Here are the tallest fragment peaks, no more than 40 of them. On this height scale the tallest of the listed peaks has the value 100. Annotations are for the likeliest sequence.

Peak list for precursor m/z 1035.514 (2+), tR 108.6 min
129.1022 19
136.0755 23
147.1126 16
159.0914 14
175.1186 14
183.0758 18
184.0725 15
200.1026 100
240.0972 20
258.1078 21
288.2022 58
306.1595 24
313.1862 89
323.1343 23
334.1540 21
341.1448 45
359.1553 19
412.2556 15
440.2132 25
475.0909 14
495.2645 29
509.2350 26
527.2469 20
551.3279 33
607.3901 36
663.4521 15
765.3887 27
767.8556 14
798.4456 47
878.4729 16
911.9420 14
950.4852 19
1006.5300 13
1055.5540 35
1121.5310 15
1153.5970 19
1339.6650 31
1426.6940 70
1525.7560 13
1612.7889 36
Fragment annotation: y1 +R = 175.1186; y2 +L = 288.2022; y6 = 765.3887; y7 +I = 878.4729; y8 +Q = 1006.5300; y9 +F = 1153.5970; y11 +GE = 1339.6650; y12 +S = 1426.6940; y13 +V = 1525.7560; y14 +S = 1612.7889; b2 +EQ = 258.1078; b3 +T = 359.1553; b2-H2O = 240.0972; b3-H2O = 341.1448; b4-H2O = 440.2132; b5-H2O = 527.2469
Proposed sequence: EQTVSVSGEFQINTFDLR (firm, 99%)
Modified residues: none; Calculated monoisotopic mass: 2069.0065 Da; Share of listed intensity explained: 40%; Cleavages seen: 12 of 17; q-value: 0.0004; From protein: Lysosome-associated membrane glycoprotein 2 (LAMP2, A0A3Q2GWY0); Protein positions: 341-358; Species: Equus caballus; Observed mass: 2069.013 Da

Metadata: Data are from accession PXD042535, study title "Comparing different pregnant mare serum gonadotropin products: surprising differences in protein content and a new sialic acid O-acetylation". Biological source: Equus caballus. The sample: material: pregnant mare serum gonadotropin product; product: company D. Protein cleavage by trypsin. Mass spectrometer used: Q Exactive.